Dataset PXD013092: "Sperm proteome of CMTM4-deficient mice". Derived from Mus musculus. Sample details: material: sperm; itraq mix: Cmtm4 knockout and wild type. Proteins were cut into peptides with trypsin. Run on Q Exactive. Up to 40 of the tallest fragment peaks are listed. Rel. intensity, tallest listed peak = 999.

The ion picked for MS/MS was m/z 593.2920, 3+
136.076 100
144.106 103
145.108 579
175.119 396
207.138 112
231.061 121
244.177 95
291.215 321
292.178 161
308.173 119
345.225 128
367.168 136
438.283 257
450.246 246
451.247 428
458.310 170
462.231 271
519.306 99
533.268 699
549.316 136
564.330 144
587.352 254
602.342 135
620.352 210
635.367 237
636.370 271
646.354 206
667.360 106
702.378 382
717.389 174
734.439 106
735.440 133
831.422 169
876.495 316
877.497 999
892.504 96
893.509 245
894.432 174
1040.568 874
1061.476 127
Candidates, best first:
1. (+144.10)-VTLEDEN(+0.98)DALATADR (confidence 90%)
Chemical formula: C70[13C]3H120N19[15N]O31
Explained intensity: 36%
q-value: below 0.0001
Precursor neutral mass: 1776.854 Da
Order not shown by the fragments: N7-D8, T12-D14
Peaks accounted for:
* 145.108 = tag ion
* 175.119 = y1
* 244.177 = b1
* 345.225 = b2
* 458.310 = b3
* 462.231 = y4
* 533.268 = y5
* 587.352 = b4
* 646.354 = y6
* 702.378 = b5
* 717.389 = y7
* 831.422 = b6
* 1061.476 = b8